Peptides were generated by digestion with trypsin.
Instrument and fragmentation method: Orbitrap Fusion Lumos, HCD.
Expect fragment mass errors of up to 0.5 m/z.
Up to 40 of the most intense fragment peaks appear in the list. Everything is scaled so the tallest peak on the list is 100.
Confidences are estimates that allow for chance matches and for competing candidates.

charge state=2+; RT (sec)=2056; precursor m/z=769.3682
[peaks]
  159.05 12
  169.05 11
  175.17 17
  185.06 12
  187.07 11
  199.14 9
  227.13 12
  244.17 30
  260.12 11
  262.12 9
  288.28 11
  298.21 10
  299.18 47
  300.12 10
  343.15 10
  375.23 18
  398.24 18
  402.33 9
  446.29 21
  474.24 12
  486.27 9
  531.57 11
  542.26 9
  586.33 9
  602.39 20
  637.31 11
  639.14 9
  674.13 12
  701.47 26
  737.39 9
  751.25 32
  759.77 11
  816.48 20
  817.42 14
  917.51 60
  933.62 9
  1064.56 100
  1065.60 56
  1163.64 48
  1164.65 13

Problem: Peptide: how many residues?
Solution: 14 amino acid residues.

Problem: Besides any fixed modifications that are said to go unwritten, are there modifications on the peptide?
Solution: No modifications to list.

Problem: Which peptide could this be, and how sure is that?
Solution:
1) GEGMVFTDVAEVQR	secure

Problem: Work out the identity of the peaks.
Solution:
  175.17 y1 +R
  402.33 y3 +VQ
  602.39 y5 +AE
  701.47 y6 +V
  816.48 y7 +D
  917.51 y8 +T
  1064.56 y9 +F
  1163.64 y10 +V
  187.07 b2 +GE
  244.17 b3 +G
  375.23 b4 +M
  474.24 b5 +V
  169.05 b2-H2O
  227.13 b3-NH3
  159.05 a2
  446.29 a5
  1065.60 y9 13C
  1164.65 y10 13C

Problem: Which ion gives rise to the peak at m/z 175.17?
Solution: The peak at m/z 175.17 is assigned to y1, which represents the last residue (R), charge 1+.

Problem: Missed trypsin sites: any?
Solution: The peptide contains none.

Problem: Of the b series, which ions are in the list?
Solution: b2, b3, b4 and b5.

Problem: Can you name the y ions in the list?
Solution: y1, y3, y5, y6, y7, y8, y9 and y10.